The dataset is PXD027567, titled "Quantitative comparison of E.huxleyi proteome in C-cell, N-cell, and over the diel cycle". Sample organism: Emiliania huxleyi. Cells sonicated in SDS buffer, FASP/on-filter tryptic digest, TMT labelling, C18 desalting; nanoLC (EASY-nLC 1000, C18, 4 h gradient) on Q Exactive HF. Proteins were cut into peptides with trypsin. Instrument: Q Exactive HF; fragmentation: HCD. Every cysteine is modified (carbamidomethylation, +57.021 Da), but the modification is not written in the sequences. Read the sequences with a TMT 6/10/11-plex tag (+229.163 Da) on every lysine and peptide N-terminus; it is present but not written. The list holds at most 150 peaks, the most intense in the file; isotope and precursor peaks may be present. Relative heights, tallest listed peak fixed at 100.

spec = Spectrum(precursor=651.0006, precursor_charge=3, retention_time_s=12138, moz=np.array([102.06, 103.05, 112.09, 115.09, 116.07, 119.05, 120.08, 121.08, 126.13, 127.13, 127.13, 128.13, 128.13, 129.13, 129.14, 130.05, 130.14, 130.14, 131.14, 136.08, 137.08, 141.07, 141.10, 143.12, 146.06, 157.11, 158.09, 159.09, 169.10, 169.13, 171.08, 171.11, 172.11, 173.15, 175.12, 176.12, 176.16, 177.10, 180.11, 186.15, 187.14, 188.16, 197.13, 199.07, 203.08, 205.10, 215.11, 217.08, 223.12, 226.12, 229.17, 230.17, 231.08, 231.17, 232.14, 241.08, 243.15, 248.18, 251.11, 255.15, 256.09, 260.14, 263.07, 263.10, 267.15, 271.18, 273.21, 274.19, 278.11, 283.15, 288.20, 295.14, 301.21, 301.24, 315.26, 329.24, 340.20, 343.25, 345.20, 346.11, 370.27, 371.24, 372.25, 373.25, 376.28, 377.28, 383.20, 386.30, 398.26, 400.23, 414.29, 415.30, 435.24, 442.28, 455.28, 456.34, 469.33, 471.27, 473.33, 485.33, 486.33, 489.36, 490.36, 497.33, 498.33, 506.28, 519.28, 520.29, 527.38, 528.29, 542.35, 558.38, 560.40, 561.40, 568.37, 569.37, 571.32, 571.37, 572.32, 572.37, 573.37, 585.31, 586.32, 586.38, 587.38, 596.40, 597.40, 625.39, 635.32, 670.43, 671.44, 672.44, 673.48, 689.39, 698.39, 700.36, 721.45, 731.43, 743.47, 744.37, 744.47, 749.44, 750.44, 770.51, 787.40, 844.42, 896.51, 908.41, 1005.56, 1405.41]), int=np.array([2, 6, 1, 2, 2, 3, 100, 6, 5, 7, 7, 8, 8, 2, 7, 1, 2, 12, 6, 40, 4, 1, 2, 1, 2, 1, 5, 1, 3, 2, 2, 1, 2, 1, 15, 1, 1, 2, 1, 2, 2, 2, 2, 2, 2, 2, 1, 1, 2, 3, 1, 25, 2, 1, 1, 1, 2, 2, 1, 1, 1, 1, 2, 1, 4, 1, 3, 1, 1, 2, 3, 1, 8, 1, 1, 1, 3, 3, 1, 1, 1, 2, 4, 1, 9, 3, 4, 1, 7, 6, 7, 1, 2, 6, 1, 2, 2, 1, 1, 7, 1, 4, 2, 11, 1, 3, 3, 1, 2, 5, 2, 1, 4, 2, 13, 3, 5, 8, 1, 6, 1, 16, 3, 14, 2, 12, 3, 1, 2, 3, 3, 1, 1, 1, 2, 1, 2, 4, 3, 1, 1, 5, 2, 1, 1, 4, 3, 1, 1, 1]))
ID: ALATYFFGSEEAM[Oxidation]IR
Estimated confidence: 0.99
Calculated monoisotopic mass: 1949.9760 Da; Precursor error: +2.0 ppm; Backbone bonds with an ion: 12 of 14; Precursor neutral mass: 1949.980 Da; Order taken from the database: G8-E10
Identified fragments: 175.12 = y1 +R, 288.20 = y2 +I, 435.24 = y3 +M[Oxidation], 506.28 = y4 +A, 635.32 = y5 +E, 908.41 = y8 +GSE, 301.21 = b1 +A, 414.29 = b2 +L, 485.33 = b3 +A, 586.38 = b4 +T, 749.44 = b5 +Y, 896.51 = b6 +F, 157.11 = y1-18, 158.09 = y1-17, 271.18 = y2-17, 371.24 = y3-64, 442.28 = y4-64, 571.32 = y5-64, 700.36 = y6-64, 787.40 = y7-64, 844.42 = y8-64, 568.37 = b4-18, 731.43 = b5-18, 273.21 = a1, 386.30 = a2, 558.38 = a4, 721.45 = a5, 177.10 = int. FG-28, 199.07 = int. SE-18, 205.10 = int. FG, 217.08 = int. SE, 267.15 = int. FF-28, 295.14 = int. FF, 102.06 = immonium E, 112.09 = immonium R-17, 120.08 = immonium F, 136.08 = immonium Y, 230.17 = cleaved tag, 126.13 = tag reporter, 127.13 = tag reporter, 127.13 = tag reporter, 128.13 = tag reporter, 128.13 = tag reporter, 129.13 = tag reporter, 129.14 = tag reporter, 130.14 = tag reporter, 130.14 = tag reporter, 131.14 = tag reporter, 121.08 = immonium F 13C, 137.08 = immonium Y 13C, 176.12 = y1 13C, 231.17 = cleaved tag 13C, 415.30 = b2 13C, 486.33 = b3 13C, 569.37 = b4-18 13C, 572.32 = y5-64 13C, 587.38 = b4 13C, 750.44 = b5 13C